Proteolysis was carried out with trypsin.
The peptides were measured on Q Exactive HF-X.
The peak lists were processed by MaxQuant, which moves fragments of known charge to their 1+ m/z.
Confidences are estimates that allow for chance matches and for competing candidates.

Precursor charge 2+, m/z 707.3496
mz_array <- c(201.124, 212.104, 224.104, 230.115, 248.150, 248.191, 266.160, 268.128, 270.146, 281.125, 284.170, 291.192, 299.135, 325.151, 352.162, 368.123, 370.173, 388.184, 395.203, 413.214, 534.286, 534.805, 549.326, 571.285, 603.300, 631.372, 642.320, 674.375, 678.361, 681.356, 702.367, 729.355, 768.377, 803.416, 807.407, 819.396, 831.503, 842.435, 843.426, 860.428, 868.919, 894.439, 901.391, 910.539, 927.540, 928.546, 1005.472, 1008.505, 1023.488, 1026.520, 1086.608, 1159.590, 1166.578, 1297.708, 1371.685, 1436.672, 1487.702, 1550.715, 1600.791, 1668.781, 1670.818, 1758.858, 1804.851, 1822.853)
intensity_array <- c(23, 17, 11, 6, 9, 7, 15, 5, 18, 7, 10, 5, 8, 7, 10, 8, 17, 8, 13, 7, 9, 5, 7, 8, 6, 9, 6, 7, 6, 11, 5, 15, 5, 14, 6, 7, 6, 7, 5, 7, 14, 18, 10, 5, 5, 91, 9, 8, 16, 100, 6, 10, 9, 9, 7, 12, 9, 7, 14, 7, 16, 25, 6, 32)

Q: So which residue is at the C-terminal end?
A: Lysine, i.e. K.

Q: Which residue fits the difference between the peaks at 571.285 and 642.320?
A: Between the peaks lies a gap of 71.035, matching alanine (A), for which the residue mass is 71.037.

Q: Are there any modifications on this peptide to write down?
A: Yes, the peptide is modified: phosphorylation on S13 and a SILAC label on K15.

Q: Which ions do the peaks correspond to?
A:
201.124: internal-SL
212.104: b3-H2O+
230.115: b3+
248.191: y2+
370.173: b5-H2O+
388.184: b5+
413.214: y8-NH3++
571.285: y5+
631.372: y7-H3PO4+
642.320: y6+
729.355: y7+
831.503: y9-H3PO4+
842.435: y8+
843.426: b10+
928.546: y10-H3PO4+
1008.505: y10-H2O+
1026.520: y10+
1086.608: y12-H3PO4+
1166.578: y12-H2O+

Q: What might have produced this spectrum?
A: ASAGTPSLSAGVS(ph)PK(+4)
ID confidence: 99%
Other possibilities: none found

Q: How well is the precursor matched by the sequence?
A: Expected m/z 707.3498; deviation -0.3 ppm.

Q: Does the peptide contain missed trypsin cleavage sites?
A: None were missed.

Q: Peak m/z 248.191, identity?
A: What appears at m/z 248.191 is y2+, namely the last 2 residues (PK), charge 1+.

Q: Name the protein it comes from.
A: Histone-lysine N-methyltransferase, H3 lysine-79 specific (DOT1L, Q8TEK3), residues 1092 to 1106.